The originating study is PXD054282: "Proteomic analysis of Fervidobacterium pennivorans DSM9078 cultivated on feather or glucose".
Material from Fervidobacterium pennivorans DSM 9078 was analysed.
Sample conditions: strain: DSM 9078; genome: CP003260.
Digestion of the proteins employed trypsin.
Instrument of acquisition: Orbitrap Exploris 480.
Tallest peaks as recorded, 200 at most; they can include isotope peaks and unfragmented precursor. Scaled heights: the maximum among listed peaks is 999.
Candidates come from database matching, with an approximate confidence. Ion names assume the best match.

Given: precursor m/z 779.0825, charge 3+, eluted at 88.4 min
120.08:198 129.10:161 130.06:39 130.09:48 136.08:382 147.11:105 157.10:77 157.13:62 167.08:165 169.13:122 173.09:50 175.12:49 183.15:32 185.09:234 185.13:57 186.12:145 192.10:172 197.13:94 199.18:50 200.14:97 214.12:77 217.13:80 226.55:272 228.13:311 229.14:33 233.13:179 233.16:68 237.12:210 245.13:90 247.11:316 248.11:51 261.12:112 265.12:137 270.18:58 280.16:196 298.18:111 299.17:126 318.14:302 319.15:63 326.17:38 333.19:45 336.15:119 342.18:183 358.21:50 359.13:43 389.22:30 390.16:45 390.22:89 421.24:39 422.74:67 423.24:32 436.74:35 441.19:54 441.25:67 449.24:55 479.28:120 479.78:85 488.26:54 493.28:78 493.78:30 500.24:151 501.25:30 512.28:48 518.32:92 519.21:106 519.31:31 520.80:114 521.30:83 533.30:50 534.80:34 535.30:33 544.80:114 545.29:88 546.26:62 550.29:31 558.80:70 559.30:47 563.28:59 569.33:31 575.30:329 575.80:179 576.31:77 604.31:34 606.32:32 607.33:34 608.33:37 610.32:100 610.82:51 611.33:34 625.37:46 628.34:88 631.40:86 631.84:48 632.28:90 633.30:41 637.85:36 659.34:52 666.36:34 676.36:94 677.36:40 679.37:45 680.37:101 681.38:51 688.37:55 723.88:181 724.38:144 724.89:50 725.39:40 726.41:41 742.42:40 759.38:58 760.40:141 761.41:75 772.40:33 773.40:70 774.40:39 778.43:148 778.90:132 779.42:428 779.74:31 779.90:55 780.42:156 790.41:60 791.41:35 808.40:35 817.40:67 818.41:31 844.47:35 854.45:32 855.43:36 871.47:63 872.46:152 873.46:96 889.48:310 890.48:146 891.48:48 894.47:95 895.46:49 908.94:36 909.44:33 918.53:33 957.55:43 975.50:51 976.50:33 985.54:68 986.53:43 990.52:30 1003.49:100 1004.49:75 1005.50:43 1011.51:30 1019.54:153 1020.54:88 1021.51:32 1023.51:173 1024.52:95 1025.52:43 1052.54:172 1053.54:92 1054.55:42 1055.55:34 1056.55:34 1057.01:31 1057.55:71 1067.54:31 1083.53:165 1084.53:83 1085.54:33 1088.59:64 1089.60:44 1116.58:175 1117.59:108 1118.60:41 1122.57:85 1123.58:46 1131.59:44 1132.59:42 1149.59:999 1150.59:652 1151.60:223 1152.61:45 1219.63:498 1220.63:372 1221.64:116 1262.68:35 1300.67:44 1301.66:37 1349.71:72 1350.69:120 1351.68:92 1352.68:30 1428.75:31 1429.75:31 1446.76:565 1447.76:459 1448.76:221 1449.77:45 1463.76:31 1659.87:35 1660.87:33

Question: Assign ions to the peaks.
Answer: 147.11 [y1], 333.19 [y2], 390.22 [y3], 631.40 [y5], 1052.54 [y8], 1149.59 [y9], 575.30 [y9++], 1262.68 [y10], 631.84 [y10++], 1349.71 [y11], 723.88 [y12++], 1659.87 [y14], 265.12 [b2], 336.15 [b3], 449.24 [b4], 563.28 [b5], 676.36 [b6], 790.41 [b7], 889.48 [b8], 986.53 [b9], 1446.76 [b13], 129.10 [y1-H2O], 130.09 [y1-NH3], 742.42 [y6-H2O], 1131.59 [y9-H2O], 666.36 [y11-H2O++], 247.11 [b2-H2O], 318.14 [b3-H2O], 546.26 [b5-NH3], 659.34 [b6-NH3], 772.40 [b7-H2O], 871.47 [b8-H2O], 872.46 [b8-NH3], 1428.75 [b13-H2O], 237.12 [a2], 421.24 [a4], 157.10 [int(PS-CO)], 167.08 [int(PS-H2O)], 169.13 [int(VP-CO)], 173.09 [int(TA)], 185.09 [int(PS)], 186.12 [int(KG)], 197.13 [int(VP)], 200.14 [int(LN-CO)], 214.12 [int(NV)], 228.13 [int(LN)], 233.13 [int(PY-CO)], 261.12 [int(PY)], 280.16 [int(PSI-H2O)], 298.18 [int(PSI)], 299.17 [int(ALN)], 342.18 [int(NIN)], 390.16 [int(PYE)], 441.25 [int(NINV)], 519.21 [int(PYEE)], 136.08 [Imm-Y], 229.14 [int(LN) M+1], 248.11 [b2-H2O M+1], 319.15 [b3-H2O M+1], 575.80 [y9++ M+1], 576.31 [y9++ M+2], 677.36 [b6 M+1], 724.38 [y12++ M+1], 724.89 [y12++ M+2], 725.39 [y12++ M+3], 791.41 [b7 M+1], 873.46 [b8-NH3 M+1], 890.48 [b8 M+1], 891.48 [b8 M+2], 1053.54 [y8 M+1], 1132.59 [y9-H2O M+1], 1150.59 [y9 M+1], 1151.60 [y9 M+2], 1152.61 [y9 M+3], 1429.75 [b13-H2O M+1], 1447.76 [b13 M+1], 1448.76 [b13 M+2], 1449.77 [b13 M+3], 1660.87 [y14 M+1]

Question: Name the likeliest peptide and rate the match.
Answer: YTALNINVPSIPYEEIKGWK
Confidence in the match: confident, 99%

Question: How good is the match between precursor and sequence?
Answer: Since the calculated m/z is 779.0826, the error works out to -0.1 ppm.

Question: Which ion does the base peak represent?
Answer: What appears at m/z 1149.59 is y9, namely the last 9 residues (PYEEIKGWK), charge 1+.